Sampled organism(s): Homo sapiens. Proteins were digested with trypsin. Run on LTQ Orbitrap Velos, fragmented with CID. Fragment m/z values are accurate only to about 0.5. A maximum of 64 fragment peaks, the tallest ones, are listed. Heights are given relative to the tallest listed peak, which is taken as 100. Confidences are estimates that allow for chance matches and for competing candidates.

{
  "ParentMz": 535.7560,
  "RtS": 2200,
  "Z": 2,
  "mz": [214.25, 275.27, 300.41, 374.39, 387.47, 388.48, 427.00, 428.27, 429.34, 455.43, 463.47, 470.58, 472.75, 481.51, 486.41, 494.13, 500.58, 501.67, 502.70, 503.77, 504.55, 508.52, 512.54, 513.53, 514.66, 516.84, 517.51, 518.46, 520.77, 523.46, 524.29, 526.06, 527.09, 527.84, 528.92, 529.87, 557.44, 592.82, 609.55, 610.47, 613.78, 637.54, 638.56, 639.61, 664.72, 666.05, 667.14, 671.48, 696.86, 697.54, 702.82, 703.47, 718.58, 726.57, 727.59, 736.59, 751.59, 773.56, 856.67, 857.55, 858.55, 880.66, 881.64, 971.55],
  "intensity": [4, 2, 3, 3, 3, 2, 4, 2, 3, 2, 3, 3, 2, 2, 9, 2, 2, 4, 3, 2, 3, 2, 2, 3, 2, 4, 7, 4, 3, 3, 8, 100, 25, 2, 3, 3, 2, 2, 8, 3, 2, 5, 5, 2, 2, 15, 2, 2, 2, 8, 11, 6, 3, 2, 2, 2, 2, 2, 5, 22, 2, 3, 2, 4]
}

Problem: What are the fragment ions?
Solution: y2 at 300.41, y3 at 463.47, y5 at 697.54, y6 at 857.55, y6^2 at 429.34, y7 at 971.55, y7^2 at 486.41, b2 at 214.25, b3 at 374.39, y6 isotope at 858.55

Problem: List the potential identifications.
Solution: VNC(cam)SFYFK(+6) (prob. 0.99)